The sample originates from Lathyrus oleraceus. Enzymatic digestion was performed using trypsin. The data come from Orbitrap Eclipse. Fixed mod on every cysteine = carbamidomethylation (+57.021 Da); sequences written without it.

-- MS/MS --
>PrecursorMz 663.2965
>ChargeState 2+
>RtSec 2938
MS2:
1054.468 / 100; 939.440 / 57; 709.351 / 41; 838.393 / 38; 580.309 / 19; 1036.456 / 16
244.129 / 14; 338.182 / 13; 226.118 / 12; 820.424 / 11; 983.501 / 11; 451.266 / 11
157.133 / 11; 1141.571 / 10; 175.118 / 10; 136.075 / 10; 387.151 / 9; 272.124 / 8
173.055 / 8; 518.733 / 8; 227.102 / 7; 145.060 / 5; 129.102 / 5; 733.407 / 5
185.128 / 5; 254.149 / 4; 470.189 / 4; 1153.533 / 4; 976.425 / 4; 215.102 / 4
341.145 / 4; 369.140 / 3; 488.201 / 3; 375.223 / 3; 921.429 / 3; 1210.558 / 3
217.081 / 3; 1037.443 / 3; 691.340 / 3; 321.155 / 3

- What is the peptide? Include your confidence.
  N(+0.98)GVDTEEEIYR (0.99)

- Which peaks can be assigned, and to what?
  136.075 [Y immonium]; 145.060 [a2]; 173.055 [b2]; 175.118 [y1]; 215.102 [int VD]; 217.081 [int DT]; 244.129 [a3]; 272.124 [b3]; 321.155 [y2-NH3]; 338.182 [y2]; 369.140 [b4-H2O]; 387.151 [b4]; 451.266 [y3]; 470.189 [b5-H2O]; 488.201 [b5]; 518.733 [y8-H2O++]; 580.309 [y4]; 691.340 [y5-H2O]; 709.351 [y5]; 838.393 [y6]; 921.429 [y7-H2O]; 939.440 [y7]; 1036.456 [y8-H2O]; 1037.443 [y8-NH3]; 1054.468 [y8]; 1153.533 [y9]; 1210.558 [y10]

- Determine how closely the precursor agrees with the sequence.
  Since the calculated m/z is 663.2964, the error works out to +0.1 ppm.

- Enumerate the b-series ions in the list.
  b2, b3, b4 and b5.

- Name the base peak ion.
  The annotation at m/z 1054.468 is y8, which stands for the last 8 residues (DTEEEIYR), charge 1+.